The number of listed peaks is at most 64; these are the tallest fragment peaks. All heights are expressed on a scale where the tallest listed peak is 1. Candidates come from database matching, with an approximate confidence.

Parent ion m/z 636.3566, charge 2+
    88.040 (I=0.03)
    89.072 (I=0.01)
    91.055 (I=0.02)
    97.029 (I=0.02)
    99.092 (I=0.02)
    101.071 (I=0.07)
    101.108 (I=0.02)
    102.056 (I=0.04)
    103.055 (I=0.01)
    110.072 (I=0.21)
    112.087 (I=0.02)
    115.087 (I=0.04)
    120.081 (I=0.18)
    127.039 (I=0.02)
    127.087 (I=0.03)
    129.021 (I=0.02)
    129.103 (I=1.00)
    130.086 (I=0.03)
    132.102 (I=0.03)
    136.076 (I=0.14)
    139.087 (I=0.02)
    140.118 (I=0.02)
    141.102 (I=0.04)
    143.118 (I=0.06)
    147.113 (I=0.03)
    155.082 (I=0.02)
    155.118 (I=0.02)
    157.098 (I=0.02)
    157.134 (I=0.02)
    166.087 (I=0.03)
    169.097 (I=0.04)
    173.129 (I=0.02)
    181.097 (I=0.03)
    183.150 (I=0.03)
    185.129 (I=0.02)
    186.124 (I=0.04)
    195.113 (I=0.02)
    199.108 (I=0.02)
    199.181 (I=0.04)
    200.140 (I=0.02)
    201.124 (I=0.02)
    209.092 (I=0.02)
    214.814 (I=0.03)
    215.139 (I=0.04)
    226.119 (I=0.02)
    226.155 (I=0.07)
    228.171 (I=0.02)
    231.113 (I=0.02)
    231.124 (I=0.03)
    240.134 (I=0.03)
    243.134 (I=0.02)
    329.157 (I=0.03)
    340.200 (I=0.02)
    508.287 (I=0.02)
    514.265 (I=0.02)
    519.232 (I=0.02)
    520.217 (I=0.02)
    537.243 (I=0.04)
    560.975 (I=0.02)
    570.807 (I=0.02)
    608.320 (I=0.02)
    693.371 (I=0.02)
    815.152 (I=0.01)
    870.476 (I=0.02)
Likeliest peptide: KELHEKFDLL
Confidence in the match: moderate, 80%
Could also be: other (very low, 20%)
Neutral mass: 1270.699 Da
Fragment ions:
88.040: Imm-D
101.108: a1
102.056: Imm-E
110.072: Imm-H
120.081: Imm-F
132.102: y1
240.134: b2-H2O
508.287: b4
514.265: b8++
570.807: b9++

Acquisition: The sample originates from Homo sapiens. The peptides were measured without protease digestion. The instrument was Q Exactive HF, and the fragmentation method was HCD.